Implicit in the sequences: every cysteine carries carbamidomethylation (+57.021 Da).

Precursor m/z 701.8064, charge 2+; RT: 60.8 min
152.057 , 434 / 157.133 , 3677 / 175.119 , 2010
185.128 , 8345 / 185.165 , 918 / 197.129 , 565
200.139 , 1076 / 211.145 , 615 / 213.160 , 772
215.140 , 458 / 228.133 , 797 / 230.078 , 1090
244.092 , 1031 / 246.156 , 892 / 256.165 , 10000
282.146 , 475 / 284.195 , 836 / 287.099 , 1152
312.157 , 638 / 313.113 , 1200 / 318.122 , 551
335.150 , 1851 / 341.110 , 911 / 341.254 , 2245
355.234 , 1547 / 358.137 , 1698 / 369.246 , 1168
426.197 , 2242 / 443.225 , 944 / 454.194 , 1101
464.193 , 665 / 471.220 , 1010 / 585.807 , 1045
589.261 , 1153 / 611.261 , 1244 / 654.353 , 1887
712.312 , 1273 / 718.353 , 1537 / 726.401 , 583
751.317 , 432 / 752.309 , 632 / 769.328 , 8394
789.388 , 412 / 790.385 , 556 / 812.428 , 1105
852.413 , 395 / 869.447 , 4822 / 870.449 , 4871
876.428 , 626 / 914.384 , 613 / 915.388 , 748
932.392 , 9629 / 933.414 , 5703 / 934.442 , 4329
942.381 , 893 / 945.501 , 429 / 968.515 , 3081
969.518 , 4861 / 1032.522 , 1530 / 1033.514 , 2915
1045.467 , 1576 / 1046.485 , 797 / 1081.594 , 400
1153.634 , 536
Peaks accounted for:
mz,ion
175.119,y1 +R
335.150,y2 +C
464.193,y3 +E
611.261,y4 +F
712.312,y5 +T
769.328,y6 +G
932.392,y7 +Y
1045.467,y8 +L
244.092,b3 +AGD
358.137,b4 +N
471.220,b5 +L
318.122,y2-NH3
751.317,y6-H2O
752.309,y6-NH3
914.384,y7-H2O
341.110,b4-NH3
454.194,b5-NH3
443.225,a5
287.099,GDN internal
Leading candidate: AGDNLYGTFECR
Probability correct: 0.99
Precursor error: -0.0 ppm | Intensity explained: 30% | Bonds covered: 9 of 11 | Source protein: DNA topoisomerase 4 subunit A (parC, Q1LKD0) | Residues: 559-570 | Residues whose order the peaks leave open: A1-D3
Likely interfering peptide: IAAIVGSAPVM[Oxidation]EAR, 2+, precursor 700.88. Ions: b2 185.128, y2 246.156, b3 256.165, y6 718.353, y7 789.388, y8 876.428

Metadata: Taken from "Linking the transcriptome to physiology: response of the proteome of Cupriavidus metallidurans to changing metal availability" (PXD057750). Material from Cupriavidus metallidurans CH34 was analysed. Recorded for this sample: medium: Tris-buffered mineral salt medium with sodium gluconate. The peptides result from digestion with trypsin. Recorded with HCD fragmentation (instrument: Orbitrap Exploris 480).